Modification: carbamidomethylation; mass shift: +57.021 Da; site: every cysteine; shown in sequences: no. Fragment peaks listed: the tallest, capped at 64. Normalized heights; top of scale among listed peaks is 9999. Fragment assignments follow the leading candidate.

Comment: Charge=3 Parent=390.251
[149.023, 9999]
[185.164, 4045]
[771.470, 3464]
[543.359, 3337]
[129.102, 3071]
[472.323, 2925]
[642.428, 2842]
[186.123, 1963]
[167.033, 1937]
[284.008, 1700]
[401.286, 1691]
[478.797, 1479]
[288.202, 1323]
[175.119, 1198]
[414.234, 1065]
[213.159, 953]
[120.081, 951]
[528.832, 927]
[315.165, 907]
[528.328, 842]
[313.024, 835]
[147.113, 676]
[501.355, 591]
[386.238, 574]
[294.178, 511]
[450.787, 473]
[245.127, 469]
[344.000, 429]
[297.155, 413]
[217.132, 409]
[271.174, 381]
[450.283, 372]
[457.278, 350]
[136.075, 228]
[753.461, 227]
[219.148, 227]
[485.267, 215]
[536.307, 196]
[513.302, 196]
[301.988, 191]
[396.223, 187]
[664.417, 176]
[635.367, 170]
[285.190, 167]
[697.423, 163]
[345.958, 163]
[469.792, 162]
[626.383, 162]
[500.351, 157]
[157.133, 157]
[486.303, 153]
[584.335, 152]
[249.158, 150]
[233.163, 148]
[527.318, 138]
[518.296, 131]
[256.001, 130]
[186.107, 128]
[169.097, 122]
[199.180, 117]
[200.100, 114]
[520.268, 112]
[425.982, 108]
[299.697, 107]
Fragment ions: 175.119 [y1]; 185.164 [a2]; 186.123 [internal-GK]; 213.159 [b2]; 271.174 [y2-NH3]; 285.190 [internal-VGK]; 288.202 [y2]; 297.155 [internal-GKE-H2O]; 315.165 [internal-GKE]; 386.238 [y7²⁺]; 401.286 [y3]; 414.234 [internal-VGKE]; 450.283 [y8²⁺]; 469.792 [y9-H2O²⁺]; 472.323 [y4]; 478.797 [y9²⁺]; 527.318 [b5]; 528.328 [y10²⁺]; 528.832 [y10²⁺+i]; 543.359 [y5]; 626.383 [b6]; 642.428 [y6]; 697.423 [b7]; 753.461 [y7-H2O]; 771.470 [y7]
Match: LVGKEVAALLR (confident)
Modified residues: none | Monoisotopic mass: 1167.7339 Da | Intensity explained: 55% | Protein: Hepatic triacylglycerol lipase (LIPC, P11150) | Protein positions: 139-149 | Species: Homo sapiens | Measured neutral mass: 1167.731 Da

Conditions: Taxon: Homo sapiens. The protease here was trypsin. Precursors were fragmented using HCD.